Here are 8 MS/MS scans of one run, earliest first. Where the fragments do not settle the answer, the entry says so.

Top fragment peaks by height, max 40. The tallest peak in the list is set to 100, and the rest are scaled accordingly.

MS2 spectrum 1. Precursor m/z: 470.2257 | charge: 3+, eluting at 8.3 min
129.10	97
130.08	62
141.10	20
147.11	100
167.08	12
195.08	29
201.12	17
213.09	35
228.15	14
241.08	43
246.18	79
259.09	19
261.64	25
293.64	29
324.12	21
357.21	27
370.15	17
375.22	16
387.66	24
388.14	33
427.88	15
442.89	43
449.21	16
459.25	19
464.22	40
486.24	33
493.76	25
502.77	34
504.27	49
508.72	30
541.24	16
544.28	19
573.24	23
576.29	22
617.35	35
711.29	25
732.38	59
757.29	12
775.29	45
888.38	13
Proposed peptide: QEM(ox)SK(cam)DLEEVK (prob. 75%)
Observed mass: 1407.655 Da
Annotated peaks:
129.10	97	n/a
130.08	62	n/a
141.10	20	n/a
147.11	100	y1
167.08	12	n/a
195.08	29	n/a
201.12	17	n/a
213.09	35	n/a
228.15	14	n/a
241.08	43	b2-NH3
246.18	79	y2
259.09	19	EE internal
261.64	25	n/a
293.64	29	n/a
324.12	21	n/a
357.21	27	y3-H2O
370.15	17	n/a
375.22	16	y3
387.66	24	b6-H2O^2
388.14	33	n/a
427.88	15	n/a
442.89	43	n/a
449.21	16	n/a
459.25	19	y7^2
464.22	40	p-H2O^3
486.24	33	n/a
493.76	25	y8-H2O^2
502.77	34	y8^2
504.27	49	y4
508.72	30	b8-H2O^2
541.24	16	n/a
544.28	19	y9-CH4SO^2
573.24	23	b9-H2O^2
576.29	22	y9^2
617.35	35	y5
711.29	25	n/a
732.38	59	y6
757.29	12	n/a
775.29	45	b6-NH3
888.38	13	b7-NH3

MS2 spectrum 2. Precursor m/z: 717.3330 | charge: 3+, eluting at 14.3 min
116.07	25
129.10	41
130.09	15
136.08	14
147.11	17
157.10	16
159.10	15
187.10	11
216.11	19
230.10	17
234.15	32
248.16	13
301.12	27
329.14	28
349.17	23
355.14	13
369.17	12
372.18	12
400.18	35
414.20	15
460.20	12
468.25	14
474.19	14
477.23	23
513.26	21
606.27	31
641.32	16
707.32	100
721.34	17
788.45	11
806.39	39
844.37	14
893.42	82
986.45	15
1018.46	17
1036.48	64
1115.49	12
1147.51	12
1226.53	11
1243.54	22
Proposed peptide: VDNALQSGNSQE(me)SVTEQDSK (prob. 90%)
Monoisotopic mass: 2148.9771 Da
Mass error: +0.0 ppm
Observed mass: 2148.977 Da
Annotated peaks:
116.07	25	n/a
129.10	41	n/a
130.09	15	y1-NH3
136.08	14	n/a
147.11	17	y1
157.10	16	n/a
159.10	15	n/a
187.10	11	n/a
216.11	19	n/a
230.10	17	n/a
234.15	32	y2
248.16	13	n/a
301.12	27	n/a
329.14	28	n/a
349.17	23	y3
355.14	13	n/a
369.17	12	n/a
372.18	12	n/a
400.18	35	b4
414.20	15	DNAL internal
460.20	12	y4-NH3
468.25	14	n/a
474.19	14	n/a
477.23	23	y4
513.26	21	n/a
606.27	31	y5
641.32	16	b6
707.32	100	y6
721.34	17	n/a
788.45	11	n/a
806.39	39	y7
844.37	14	n/a
893.42	82	y8
986.45	15	b10
1018.46	17	y9-H2O
1036.48	64	y9
1115.49	12	n/a
1147.51	12	y10-NH3
1226.53	11	n/a
1243.54	22	n/a

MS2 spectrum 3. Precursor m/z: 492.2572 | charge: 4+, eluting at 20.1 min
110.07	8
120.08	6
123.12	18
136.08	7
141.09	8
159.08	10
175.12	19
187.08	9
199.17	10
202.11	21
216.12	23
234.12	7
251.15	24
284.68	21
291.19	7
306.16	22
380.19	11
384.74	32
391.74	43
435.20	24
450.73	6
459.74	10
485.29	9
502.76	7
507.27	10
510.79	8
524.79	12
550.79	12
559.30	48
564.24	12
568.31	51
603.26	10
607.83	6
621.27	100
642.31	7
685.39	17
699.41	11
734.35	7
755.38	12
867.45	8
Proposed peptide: LHELQEK(cam)LSPLGEEMR (prob. 55%); LHELQE(cam)KLSPLGEEMR (prob. 15%)
Observed mass: 1965.000 Da
Annotated peaks (first sequence):
110.07	8	immonium H
120.08	6	n/a
123.12	18	n/a
136.08	7	n/a
141.09	8	n/a
159.08	10	n/a
175.12	19	y1
187.08	9	n/a
199.17	10	n/a
202.11	21	n/a
216.12	23	n/a
234.12	7	n/a
251.15	24	b2
284.68	21	n/a
291.19	7	n/a
306.16	22	y2
380.19	11	b3
384.74	32	n/a
391.74	43	n/a
435.20	24	y3
450.73	6	n/a
459.74	10	b7-NH3^2
485.29	9	n/a
502.76	7	n/a
507.27	10	n/a
510.79	8	n/a
524.79	12	b8^2
550.79	12	n/a
559.30	48	b9-H2O^2
564.24	12	y4
568.31	51	b9^2
603.26	10	y5-H2O
607.83	6	b10-H2O^2
621.27	100	y5
642.31	7	n/a
685.39	17	n/a
699.41	11	n/a
734.35	7	y6
755.38	12	n/a
867.45	8	n/a

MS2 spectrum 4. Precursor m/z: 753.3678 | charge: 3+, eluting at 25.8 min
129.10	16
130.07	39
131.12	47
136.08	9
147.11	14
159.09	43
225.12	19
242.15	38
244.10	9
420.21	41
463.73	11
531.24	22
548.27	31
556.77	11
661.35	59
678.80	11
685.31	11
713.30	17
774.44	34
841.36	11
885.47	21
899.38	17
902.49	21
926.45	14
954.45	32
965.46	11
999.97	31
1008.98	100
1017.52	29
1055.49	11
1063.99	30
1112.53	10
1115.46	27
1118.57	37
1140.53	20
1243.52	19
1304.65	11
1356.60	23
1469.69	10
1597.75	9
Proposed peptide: LQSGTH(cam)C(cam)LWTDQLLQGSEK (prob. 70%)
Observed mass: 2257.082 Da
Annotated peaks:
129.10	16	n/a
130.07	39	y2-NH3^2
131.12	47	n/a
136.08	9	n/a
147.11	14	n/a
159.09	43	immonium W
225.12	19	b2-NH3
242.15	38	b2
244.10	9	n/a
420.21	41	y4
463.73	11	n/a
531.24	22	y5-NH3
548.27	31	y5
556.77	11	n/a
661.35	59	y6
678.80	11	b11^2
685.31	11	n/a
713.30	17	n/a
774.44	34	y7
841.36	11	b7
885.47	21	y8-NH3
899.38	17	n/a
902.49	21	y8
926.45	14	a8
954.45	32	b8
965.46	11	y16^2
999.97	31	y17-H2O^2
1008.98	100	y17^2
1017.52	29	y9
1055.49	11	n/a
1063.99	30	y18-H2O^2
1112.53	10	a9
1115.46	27	n/a
1118.57	37	y10
1140.53	20	b9
1243.52	19	n/a
1304.65	11	y11
1356.60	23	b11
1469.69	10	n/a
1597.75	9	b13

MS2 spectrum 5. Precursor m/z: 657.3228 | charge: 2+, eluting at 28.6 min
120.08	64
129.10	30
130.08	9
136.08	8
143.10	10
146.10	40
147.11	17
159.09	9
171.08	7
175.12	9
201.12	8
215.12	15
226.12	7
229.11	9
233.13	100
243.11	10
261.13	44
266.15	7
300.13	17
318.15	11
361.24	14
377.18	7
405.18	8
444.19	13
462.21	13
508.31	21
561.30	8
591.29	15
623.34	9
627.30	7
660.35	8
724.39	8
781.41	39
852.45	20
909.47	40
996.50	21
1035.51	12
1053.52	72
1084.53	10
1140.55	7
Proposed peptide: (+26)-FSGSGAGTDFTLK (prob. 80%)
Observed mass: 1312.631 Da
Annotated peaks:
120.08	64	immonium F
129.10	30	y1-H2O
130.08	9	n/a
136.08	8	n/a
143.10	10	n/a
146.10	40	a1
147.11	17	y1
159.09	9	n/a
171.08	7	n/a
175.12	9	n/a
201.12	8	n/a
215.12	15	n/a
226.12	7	n/a
229.11	9	n/a
233.13	100	a2
243.11	10	b2-H2O
261.13	44	n/a
266.15	7	n/a
300.13	17	b3-H2O
318.15	11	b3
361.24	14	n/a
377.18	7	a4
405.18	8	b4
444.19	13	b5-H2O
462.21	13	n/a
508.31	21	y4
561.30	8	n/a
591.29	15	n/a
623.34	9	y5
627.30	7	n/a
660.35	8	n/a
724.39	8	y6
781.41	39	y7
852.45	20	y8
909.47	40	y9
996.50	21	y10
1035.51	12	y11-H2O
1053.52	72	y11
1084.53	10	n/a
1140.55	7	y12

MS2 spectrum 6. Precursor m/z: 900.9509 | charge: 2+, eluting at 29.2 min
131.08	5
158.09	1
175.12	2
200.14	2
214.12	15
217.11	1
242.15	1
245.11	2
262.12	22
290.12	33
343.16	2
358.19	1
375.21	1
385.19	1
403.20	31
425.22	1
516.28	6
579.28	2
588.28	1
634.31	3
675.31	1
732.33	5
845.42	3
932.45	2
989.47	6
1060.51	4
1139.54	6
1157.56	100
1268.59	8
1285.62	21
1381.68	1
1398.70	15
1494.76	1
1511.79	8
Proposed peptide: (cam)-TMLLQPAGSLGSYSYR (prob. 50%); TM(cam)LLQPAGSLGSYSYR (prob. 15%)
Observed mass: 1799.887 Da
Annotated peaks (first sequence):
131.08	5	n/a
158.09	1	y1-NH3
175.12	2	n/a
200.14	2	n/a
214.12	15	n/a
217.11	1	n/a
242.15	1	n/a
245.11	2	n/a
262.12	22	a2
290.12	33	b2
343.16	2	n/a
358.19	1	n/a
375.21	1	a3
385.19	1	b3-H2O
403.20	31	b3
425.22	1	y3
516.28	6	b4
579.28	2	y11^2
588.28	1	y4
634.31	3	y12-H2O^2
675.31	1	y5
732.33	5	y6
845.42	3	y7
932.45	2	y8
989.47	6	y9
1060.51	4	y10
1139.54	6	y11-H2O
1157.56	100	y11
1268.59	8	y12-NH3
1285.62	21	y12
1381.68	1	y13-NH3
1398.70	15	y13
1494.76	1	y14-NH3
1511.79	8	y14

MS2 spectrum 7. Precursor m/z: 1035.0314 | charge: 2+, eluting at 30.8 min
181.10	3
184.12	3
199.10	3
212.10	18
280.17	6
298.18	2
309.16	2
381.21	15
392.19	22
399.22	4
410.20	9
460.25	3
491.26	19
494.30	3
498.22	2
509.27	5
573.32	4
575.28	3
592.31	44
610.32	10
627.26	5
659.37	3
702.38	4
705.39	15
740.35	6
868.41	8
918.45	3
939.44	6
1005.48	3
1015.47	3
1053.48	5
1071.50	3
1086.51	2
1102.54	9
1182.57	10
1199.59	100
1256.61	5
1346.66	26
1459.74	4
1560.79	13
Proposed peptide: (+26)-ANPTVTLFPPSSEELQANK (prob. 90%)
Monoisotopic mass: 2068.0477 Da
Mass error: +0.3 ppm
Observed mass: 2068.048 Da
Annotated peaks:
181.10	3	n/a
184.12	3	n/a
199.10	3	n/a
212.10	18	b2
280.17	6	PTV-H2O internal
298.18	2	PTV internal
309.16	2	b3
381.21	15	n/a
392.19	22	b4-H2O
399.22	4	PTVT internal
410.20	9	b4
460.25	3	y4
491.26	19	b5-H2O
494.30	3	n/a
498.22	2	PPSSE internal
509.27	5	b5
573.32	4	n/a
575.28	3	n/a
592.31	44	b6-H2O
610.32	10	b6
627.26	5	PPSSEE internal
659.37	3	n/a
702.38	4	y6
705.39	15	b7-H2O
740.35	6	n/a
868.41	8	n/a
918.45	3	y8
939.44	6	n/a
1005.48	3	y9
1015.47	3	n/a
1053.48	5	n/a
1071.50	3	n/a
1086.51	2	n/a
1102.54	9	y10
1182.57	10	y11-NH3
1199.59	100	y11
1256.61	5	n/a
1346.66	26	y12
1459.74	4	y13
1560.79	13	y14

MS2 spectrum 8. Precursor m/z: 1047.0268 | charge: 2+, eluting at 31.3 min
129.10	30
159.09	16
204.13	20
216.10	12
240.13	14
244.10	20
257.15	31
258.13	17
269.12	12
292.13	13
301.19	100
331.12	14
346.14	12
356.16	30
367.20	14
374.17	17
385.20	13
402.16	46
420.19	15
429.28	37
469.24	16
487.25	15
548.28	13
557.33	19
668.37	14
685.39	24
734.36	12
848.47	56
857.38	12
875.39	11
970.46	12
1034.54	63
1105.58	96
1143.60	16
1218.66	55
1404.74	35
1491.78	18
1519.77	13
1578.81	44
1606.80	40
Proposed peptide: ASQSIS(fo)SWLAWYQQKPGK (prob. 50%); ASQSISS(fo)WLAWYQQKPGK (prob. 35%)
From protein: Immunoglobulin kappa variable 1-5 (IGKV1-5, P01602)
Location: 47-64
Observed mass: 2092.039 Da
Annotated peaks (first sequence):
129.10	30	n/a
159.09	16	n/a
204.13	20	n/a
216.10	12	SQ internal
240.13	14	n/a
244.10	20	n/a
257.15	31	n/a
258.13	17	n/a
269.12	12	b3-H2O
292.13	13	YQ internal
301.19	100	y3
331.12	14	n/a
346.14	12	n/a
356.16	30	b4-H2O
367.20	14	n/a
374.17	17	b4
385.20	13	n/a
402.16	46	n/a
420.19	15	YQQ internal
429.28	37	y4
469.24	16	b5-H2O
487.25	15	b5
548.28	13	n/a
557.33	19	n/a
668.37	14	y6-NH3
685.39	24	n/a
734.36	12	n/a
848.47	56	y7
857.38	12	b8-H2O
875.39	11	b8
970.46	12	b9-H2O
1034.54	63	y8
1105.58	96	y9
1143.60	16	n/a
1218.66	55	y10
1404.74	35	y11
1491.78	18	y12
1519.77	13	n/a
1578.81	44	n/a
1606.80	40	y13

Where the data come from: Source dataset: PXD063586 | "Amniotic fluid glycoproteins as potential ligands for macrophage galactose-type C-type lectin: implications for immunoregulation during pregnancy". organism=Homo sapiens. Sample details: material: amniotic fluid. The peptides come from proteins digested with trypsin. Measured on Orbitrap Exploris 480.